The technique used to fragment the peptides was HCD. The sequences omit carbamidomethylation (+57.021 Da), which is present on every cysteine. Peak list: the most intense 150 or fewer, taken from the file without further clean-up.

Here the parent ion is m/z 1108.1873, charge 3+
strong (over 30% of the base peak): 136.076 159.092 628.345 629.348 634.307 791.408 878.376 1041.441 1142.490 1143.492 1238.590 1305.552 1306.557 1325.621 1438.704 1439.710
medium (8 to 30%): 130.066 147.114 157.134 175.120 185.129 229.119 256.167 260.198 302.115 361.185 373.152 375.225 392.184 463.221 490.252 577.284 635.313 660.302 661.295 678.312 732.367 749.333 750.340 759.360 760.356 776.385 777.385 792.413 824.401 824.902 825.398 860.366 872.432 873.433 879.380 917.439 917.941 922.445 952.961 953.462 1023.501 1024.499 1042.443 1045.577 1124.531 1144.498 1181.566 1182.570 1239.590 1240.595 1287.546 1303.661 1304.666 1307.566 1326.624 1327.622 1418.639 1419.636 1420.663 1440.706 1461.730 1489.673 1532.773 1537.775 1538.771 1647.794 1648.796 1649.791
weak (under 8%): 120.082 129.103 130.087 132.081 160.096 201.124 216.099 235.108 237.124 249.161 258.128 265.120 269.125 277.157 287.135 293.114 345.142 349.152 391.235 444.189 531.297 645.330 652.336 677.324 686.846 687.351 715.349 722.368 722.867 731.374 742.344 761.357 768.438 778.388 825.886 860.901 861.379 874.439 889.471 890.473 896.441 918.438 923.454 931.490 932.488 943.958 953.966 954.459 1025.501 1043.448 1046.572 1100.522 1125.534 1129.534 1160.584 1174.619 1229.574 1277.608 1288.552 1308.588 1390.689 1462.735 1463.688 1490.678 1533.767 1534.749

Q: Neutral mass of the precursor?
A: A neutral mass of 3321.540 Da follows from (m/z − 1.00728) × 3.

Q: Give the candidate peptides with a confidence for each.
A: LAAYEEVIREESAADWALYTYEDGSDDLK [99%]

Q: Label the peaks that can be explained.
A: y_1-H2O at 129.103, y_1-NH3 at 130.087, Y immonium at 136.076, y_1 at 147.114, a_2 at 157.134, W immonium at 159.092, W immonium M+1 at 160.096, b_2 at 185.129, int(EV-CO) at 201.124, int(EV) at 229.119, int(AY) at 235.108, int(YT-CO) at 237.124, int(LY-CO) at 249.161, b_3 at 256.167, y_2 at 260.198, int(YT) at 265.120, int(LY) at 277.157, int(YE) at 293.114, int(DW) at 302.115, int(SAAD) at 345.142, int(ADW) at 373.152, y_3 at 375.225, int(AADW) at 444.189, y_4 at 490.252, y_5 at 577.284, y_6 at 634.307, y_6 M+1 at 635.313, b_11++ at 652.336, b_6 at 677.324, b_12-H2O++ at 686.846, b_12-H2O++ M+1 at 687.351, b_13-H2O++ at 722.368, b_13-H2O++ M+1 at 722.867, b_13++ at 731.374, y_7 at 749.333, y_7 M+1 at 750.340, b_7 at 776.385, b_15++ at 824.401, b_15++ M+1 at 824.902, b_15++ M+2 at 825.398, y_8-H2O at 860.366, y_8 at 878.376, y_8 M+1 at 879.380, b_8 at 889.471, b_8 M+1 at 890.473, b_16++ at 917.439, b_16++ M+1 at 917.941, b_16++ M+2 at 918.438, b_17-H2O++ at 943.958, b_17++ at 952.961, b_17++ M+1 at 953.462, b_17++ M+2 at 953.966, b_17++ M+3 at 954.459, y_9 at 1041.441, y_9 M+1 at 1042.443, y_9 M+2 at 1043.448, b_9 at 1045.577, b_9 M+1 at 1046.572, y_10 at 1142.490, y_10 M+1 at 1143.492, y_10 M+2 at 1144.498, b_10 at 1174.619, y_11-H2O at 1287.546, y_11-H2O M+1 at 1288.552, b_11 at 1303.661, b_11 M+1 at 1304.666, y_11 at 1305.552, y_11 M+1 at 1306.557, y_11 M+2 at 1307.566, b_12 at 1390.689, y_12 at 1418.639, y_12 M+1 at 1419.636, b_13 at 1461.730, b_13 M+1 at 1462.735, y_13 at 1489.673, y_13 M+1 at 1490.678, b_14 at 1532.773, b_14 M+1 at 1533.767, b_15 at 1647.794, b_15 M+1 at 1648.796, b_15 M+2 at 1649.791